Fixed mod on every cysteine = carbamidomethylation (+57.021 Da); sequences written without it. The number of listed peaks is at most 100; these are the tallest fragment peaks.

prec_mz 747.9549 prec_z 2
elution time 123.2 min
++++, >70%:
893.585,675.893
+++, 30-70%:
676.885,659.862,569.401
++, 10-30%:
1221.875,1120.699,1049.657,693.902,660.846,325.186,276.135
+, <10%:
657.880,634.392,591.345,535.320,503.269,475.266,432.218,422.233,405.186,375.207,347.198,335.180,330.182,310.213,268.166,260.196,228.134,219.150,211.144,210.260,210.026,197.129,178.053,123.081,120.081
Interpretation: GAFVAGVPVQPLVLK
Confidence: confident
Chemical formula: C72H119N17O17
Calculated mass: 1493.8970 Da
Error: -1.2 ppm
Backbone bonds with an ion: 7 of 14
Source protein: Phospholipid/glycerol acyltransferase domain-containing protein (CHLRE_17g707300v5, A0A2K3CPD5)
Residues: 246-260
Stretches of unproven order: G1-F3, P8-Q10, P11-V13, L14-K15
Fragment assignments:
y2	260.196
y5	569.401
y8	893.585
y10	1049.657
y11	1120.699
b3	276.135
b4	375.207
b6	503.269
a6	475.266
internal VAG	228.134
internal PLV	310.213
internal PVQ	325.186
internal PVQPLV	634.392
imm F	120.081

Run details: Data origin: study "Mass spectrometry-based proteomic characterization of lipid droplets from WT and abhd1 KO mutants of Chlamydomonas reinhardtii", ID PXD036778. organism=Chlamydomonas reinhardtii. Conditions of this sample: material: isolated lipid droplets; treatment: nitrogen starvation; genotype: abhd1-1 knockout. Protein digestion was performed with trypsin. Acquisition instrument: Q Exactive HF.